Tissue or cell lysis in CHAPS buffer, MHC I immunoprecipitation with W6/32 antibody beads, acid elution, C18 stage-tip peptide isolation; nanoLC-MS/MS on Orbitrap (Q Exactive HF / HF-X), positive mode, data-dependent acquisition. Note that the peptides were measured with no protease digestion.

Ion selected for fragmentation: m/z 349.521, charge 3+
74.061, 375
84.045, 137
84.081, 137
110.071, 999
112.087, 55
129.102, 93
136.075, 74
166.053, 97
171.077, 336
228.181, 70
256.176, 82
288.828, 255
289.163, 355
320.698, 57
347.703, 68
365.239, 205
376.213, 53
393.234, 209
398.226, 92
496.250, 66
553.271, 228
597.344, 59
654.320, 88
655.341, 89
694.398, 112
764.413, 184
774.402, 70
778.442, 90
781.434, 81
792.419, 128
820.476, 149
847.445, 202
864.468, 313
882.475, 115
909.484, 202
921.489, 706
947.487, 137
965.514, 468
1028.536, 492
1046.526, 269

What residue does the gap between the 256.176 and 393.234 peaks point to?
The observed gap, 137.058, agrees with the residue mass of histidine (H), 137.059.

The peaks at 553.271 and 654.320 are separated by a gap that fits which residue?
Measured gap 101.049 versus residue mass 101.048: a match to threonine (T).

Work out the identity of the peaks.
496.250 [y4], 553.271 [y5], 654.320 [y6], 256.176 [b2], 393.234 [b3], 778.442 [b7], 228.181 [a2], 365.239 [a3], 74.061 [imm T], 110.071 [imm H], 112.087 [imm R-NH3], 136.075 [imm Y]

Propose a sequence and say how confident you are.
RVHTGARSY
Estimated probability: 99%

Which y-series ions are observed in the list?
y4, y5 and y6.

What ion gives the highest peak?
m/z 110.071 is identified as imm H, representing the immonium ion of histidine.

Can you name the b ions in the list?
b2, b3 and b7.

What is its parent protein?
Zinc finger protein 304 (ZNF304, Q9HCX3), residues 439 to 447.